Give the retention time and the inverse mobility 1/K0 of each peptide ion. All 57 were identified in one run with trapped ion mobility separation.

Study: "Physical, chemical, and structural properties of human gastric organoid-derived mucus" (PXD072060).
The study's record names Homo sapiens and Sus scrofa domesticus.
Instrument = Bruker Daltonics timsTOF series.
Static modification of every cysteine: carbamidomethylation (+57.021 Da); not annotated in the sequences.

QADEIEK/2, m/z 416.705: 3.3 min, 1/K0 0.788
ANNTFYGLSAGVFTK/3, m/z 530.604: 46.3 min, 1/K0 0.801
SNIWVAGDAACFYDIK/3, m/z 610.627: 51.0 min, 1/K0 0.830
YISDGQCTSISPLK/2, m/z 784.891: 28.3 min, 1/K0 1.000
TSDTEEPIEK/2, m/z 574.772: 9.1 min, 1/K0 0.841
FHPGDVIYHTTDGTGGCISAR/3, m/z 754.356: 32.2 min, 1/K0 0.862
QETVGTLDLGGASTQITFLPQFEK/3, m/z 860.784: 61.6 min, 1/K0 0.946
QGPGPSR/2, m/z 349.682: 1.9 min, 1/K0 0.699
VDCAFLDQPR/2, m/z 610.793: 26.4 min, 1/K0 0.883
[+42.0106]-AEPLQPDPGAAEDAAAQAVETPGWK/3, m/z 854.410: 50.3 min, 1/K0 1.054
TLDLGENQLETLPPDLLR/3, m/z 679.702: 57.1 min, 1/K0 0.925
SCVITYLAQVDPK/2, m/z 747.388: 43.1 min, 1/K0 0.998
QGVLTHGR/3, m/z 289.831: 4.1 min, 1/K0 0.663
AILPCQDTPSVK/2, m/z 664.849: 26.8 min, 1/K0 0.907
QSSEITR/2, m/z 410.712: 2.7 min, 1/K0 0.761
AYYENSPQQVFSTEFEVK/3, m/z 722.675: 47.2 min, 1/K0 0.900
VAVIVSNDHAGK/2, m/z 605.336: 13.4 min, 1/K0 0.888
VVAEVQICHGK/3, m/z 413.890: 17.2 min, 1/K0 0.734
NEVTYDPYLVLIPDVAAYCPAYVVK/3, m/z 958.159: 71.0 min, 1/K0 1.001
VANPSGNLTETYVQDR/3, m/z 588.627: 27.8 min, 1/K0 0.820
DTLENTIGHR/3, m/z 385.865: 17.9 min, 1/K0 0.679
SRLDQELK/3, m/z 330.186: 12.2 min, 1/K0 0.662
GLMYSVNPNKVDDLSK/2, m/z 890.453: 34.8 min, 1/K0 1.108
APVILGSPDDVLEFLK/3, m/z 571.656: 68.0 min, 1/K0 0.802
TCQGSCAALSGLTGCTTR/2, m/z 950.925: 28.3 min, 1/K0 1.066
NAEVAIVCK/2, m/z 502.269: 16.7 min, 1/K0 0.792
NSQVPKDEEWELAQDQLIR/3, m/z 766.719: 42.3 min, 1/K0 0.863
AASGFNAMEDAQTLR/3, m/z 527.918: 33.3 min, 1/K0 0.774
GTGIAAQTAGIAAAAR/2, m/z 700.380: 28.5 min, 1/K0 0.921
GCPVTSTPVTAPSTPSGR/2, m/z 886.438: 23.6 min, 1/K0 1.015
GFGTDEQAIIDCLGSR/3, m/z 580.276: 47.4 min, 1/K0 0.800
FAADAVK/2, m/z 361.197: 10.7 min, 1/K0 0.685
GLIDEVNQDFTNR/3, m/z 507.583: 40.4 min, 1/K0 0.745
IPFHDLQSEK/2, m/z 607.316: 21.8 min, 1/K0 0.869
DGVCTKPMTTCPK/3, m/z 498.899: 14.6 min, 1/K0 0.732
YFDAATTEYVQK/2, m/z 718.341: 27.1 min, 1/K0 0.953
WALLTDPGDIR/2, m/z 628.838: 44.5 min, 1/K0 0.881
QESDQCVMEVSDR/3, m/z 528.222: 19.2 min, 1/K0 0.789
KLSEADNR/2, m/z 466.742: 2.1 min, 1/K0 0.795
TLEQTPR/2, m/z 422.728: 7.1 min, 1/K0 0.778
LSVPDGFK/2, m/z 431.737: 28.6 min, 1/K0 0.727
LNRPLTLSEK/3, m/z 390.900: 19.0 min, 1/K0 0.724
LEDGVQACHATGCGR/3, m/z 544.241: 12.9 min, 1/K0 0.764
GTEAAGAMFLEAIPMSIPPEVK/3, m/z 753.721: 68.1 min, 1/K0 0.939
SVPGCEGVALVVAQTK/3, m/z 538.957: 37.4 min, 1/K0 0.818
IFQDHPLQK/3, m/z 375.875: 16.3 min, 1/K0 0.696
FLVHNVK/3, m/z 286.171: 14.7 min, 1/K0 0.663
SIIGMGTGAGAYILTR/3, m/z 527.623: 48.4 min, 1/K0 0.825
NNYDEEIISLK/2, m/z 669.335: 34.5 min, 1/K0 0.937
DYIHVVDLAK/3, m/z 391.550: 34.1 min, 1/K0 0.750
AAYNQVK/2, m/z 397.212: 4.8 min, 1/K0 0.736
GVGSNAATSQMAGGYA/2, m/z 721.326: 23.3 min, 1/K0 0.939
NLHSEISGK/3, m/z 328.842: 7.9 min, 1/K0 0.679
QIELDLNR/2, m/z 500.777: 20.8 min, 1/K0 0.777
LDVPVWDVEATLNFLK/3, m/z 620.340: 75.6 min, 1/K0 0.881
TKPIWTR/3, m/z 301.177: 14.9 min, 1/K0 0.644
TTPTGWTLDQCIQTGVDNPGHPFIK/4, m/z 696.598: 50.3 min, 1/K0 0.912